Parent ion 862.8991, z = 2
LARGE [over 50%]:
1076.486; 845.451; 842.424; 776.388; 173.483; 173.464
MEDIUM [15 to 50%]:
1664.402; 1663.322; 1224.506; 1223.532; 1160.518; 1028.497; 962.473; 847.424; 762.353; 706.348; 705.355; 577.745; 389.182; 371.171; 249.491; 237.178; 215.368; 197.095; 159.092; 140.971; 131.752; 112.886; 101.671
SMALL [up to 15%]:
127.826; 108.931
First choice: TTWLM(ox)DNAASENLSR (prob. 90%)
Modifications: oxidation on M5
Calculated monoisotopic mass: 1723.7835 Da
Error: +0.1 ppm
Intensity explained: 33%
Bond coverage: 6 of 14
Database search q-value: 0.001
Protein's organism: Schizosaccharomyces japonicus
Observed mass: 1723.784 Da
Fragment assignments: 159.09 imm W, 371.17 b3-H2O, 389.18 b3, 705.36 y6, 776.39 y7, 847.42 y8, 1076.49 y10, 1223.53 y11

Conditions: The analysed material came from Schizosaccharomyces japonicus. Cells lysed in RIPA buffer; biotinylated proteins captured on streptavidin beads, trypsin-digested, desalted on SOLAµ plates; label-free nanoLC-MS/MS (Easy-nLC 1200, 60-min C18 gradient) on Orbitrap Fusion; MaxQuant search. The sample: material: vegetative cells; genotype: parental strain (untagged); treatment: no bait (parental control); extract: streptavidin enrichment of biotinylated proteins. Protease used: trypsin. The instrument in this experiment was Orbitrap Fusion; ions were fragmented by HCD.